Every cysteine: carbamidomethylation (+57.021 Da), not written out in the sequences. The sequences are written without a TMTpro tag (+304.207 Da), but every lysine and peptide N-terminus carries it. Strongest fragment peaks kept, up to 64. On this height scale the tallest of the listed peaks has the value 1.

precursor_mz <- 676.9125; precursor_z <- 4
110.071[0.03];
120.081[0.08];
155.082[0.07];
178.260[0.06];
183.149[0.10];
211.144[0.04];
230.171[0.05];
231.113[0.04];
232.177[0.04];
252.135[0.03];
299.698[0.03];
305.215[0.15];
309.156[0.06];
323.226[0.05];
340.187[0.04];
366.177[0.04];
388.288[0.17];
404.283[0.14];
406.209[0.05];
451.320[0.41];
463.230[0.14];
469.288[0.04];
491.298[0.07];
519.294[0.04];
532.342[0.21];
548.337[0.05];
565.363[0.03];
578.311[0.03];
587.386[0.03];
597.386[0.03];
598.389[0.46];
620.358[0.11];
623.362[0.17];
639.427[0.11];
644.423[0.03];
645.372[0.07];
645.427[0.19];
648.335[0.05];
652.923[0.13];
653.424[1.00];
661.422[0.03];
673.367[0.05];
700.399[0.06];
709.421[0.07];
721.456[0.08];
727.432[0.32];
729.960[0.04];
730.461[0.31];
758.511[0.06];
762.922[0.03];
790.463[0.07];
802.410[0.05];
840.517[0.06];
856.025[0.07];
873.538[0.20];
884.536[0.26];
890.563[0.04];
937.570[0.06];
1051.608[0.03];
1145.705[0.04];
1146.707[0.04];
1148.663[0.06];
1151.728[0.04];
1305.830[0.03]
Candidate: VQILDKPGPPGGPIEFK
Certainty: 0.99
Formula: C108[13C]21H209N23[15N]6O32
Mass error: +2.4 ppm
Matched intensity: 77%
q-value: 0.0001
Protein: Titin (Ttn, A2ASS6)
Location: 28749-28765
Organism: Mus musculus
Measured neutral mass: 2703.621 Da
Residues whose order the peaks leave open: P7-G8
Peak assignments: 120.081 immonium F, 155.082 int(PG), 183.149 int(PI-CO), 211.144 int(PI), 252.135 int(PGP), 299.698 y2(2+), 305.215 cleaved tag, 309.156 int(GPPG), 340.187 int(PIE), 404.283 b1, 406.209 int(PGPPG), 451.320 y1, 463.230 int(PGPPGG), 469.288 y5(2+), 519.294 int(PPGGPI), 532.342 b2, 548.337 int(DK), 587.386 int(KPG), 598.389 y2, 623.362 y9(2+), 644.423 b6-H2O(2+), 645.427 b3, 653.424 b6(2+), 661.422 int(LDK), 700.399 y11(2+), 709.421 y3-H2O, 721.456 b8-H2O(2+), 727.432 y3, 730.461 b8(2+), 758.511 b4, 840.517 y4, 856.025 b11(2+), 873.538 b5, 884.536 b12(2+), 937.570 y5, 1051.608 y7, 1148.663 y8, 1305.830 b6

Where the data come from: Derived from Mus musculus. Sample details: material: heart. Cleaved with trypsin. Instrument used: Orbitrap Fusion Lumos. Fragmentation used: HCD.